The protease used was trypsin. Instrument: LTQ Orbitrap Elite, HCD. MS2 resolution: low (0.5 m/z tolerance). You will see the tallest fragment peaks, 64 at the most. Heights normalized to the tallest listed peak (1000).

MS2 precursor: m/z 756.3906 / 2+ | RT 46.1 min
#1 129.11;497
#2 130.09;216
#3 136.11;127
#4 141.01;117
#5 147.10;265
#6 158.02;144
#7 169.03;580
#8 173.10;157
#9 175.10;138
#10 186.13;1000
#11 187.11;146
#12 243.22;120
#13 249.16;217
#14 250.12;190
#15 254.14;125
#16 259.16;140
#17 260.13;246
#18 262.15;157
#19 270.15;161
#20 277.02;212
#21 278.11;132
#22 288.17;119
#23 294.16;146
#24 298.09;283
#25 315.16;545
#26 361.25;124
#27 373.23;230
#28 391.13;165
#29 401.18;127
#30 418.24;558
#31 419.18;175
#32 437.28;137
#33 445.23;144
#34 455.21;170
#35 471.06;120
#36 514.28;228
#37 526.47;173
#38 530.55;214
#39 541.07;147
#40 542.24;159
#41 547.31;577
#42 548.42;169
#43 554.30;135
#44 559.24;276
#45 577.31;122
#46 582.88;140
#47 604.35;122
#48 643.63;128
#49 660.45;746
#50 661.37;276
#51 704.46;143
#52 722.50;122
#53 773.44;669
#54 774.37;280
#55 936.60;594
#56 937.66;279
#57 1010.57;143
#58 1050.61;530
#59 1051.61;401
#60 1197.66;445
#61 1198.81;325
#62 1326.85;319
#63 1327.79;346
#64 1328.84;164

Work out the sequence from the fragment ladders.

The neutral mass calculated from the precursor m/z 756.3906 and charge 2+ is 1510.767 Da.

The y ions, taken from the C-terminus, build up from water plus a proton (19.018):
y1 147.10: +128.08 = K/Q
y2 260.13: +113.03 = L/I
y3 361.25: +101.12 = T
y4 418.24: +56.99 = G
y5 547.31: +129.07 = E
y6 660.45: +113.14 = L/I
y7 773.44: +112.99 = L/I
y8 936.60: +163.16 = Y
y9 1050.61: +114.01 = N
y10 1197.66: +147.05 = F
y11 1326.85: +129.19 = E
Remainder from the last y ion to MH+: 184.92 = maybe A + N, or G + K/Q; order not shown

In the b series, reading runs from the N-terminus and begins at a proton (1.007):
b2 186.13: +185.12 = maybe A + N, or G + K/Q; order not shown
b3 315.16: +129.03 = E

So far the sequence reads [185.12]EFNYLLEGTL(K/Q), with masses in place of the unread parts. Mass does not tell L from I, so L stands for either.

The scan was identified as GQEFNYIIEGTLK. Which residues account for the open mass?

GQ weighs 185.080, for the gap of 185.12.
The peptide's calculated mass is 1510.767 Da.

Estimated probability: 99%
Fragment assignments: [(129.11, "y1-H2O"), (136.11, "Imm-Y"), (147.10, "y1"), (158.02, "a2"), (169.03, "b2-NH3"), (186.13, "b2"), (243.22, "y2-NH3"), (260.13, "y2"), (298.09, "b3-NH3"), (315.16, "b3"), (361.25, "y3"), (401.18, "y4-NH3"), (418.24, "y4"), (419.18, "y4 M+1"), (445.23, "b4-NH3"), (547.31, "y5"), (548.42, "y5 M+1"), (559.24, "b5-NH3"), (660.45, "y6"), (661.37, "y6 M+1"), (773.44, "y7"), (774.37, "y7 M+1"), (936.60, "y8"), (937.66, "y8 M+1"), (1050.61, "y9"), (1051.61, "y9 M+1"), (1197.66, "y10"), (1198.81, "y10 M+1"), (1326.85, "y11")]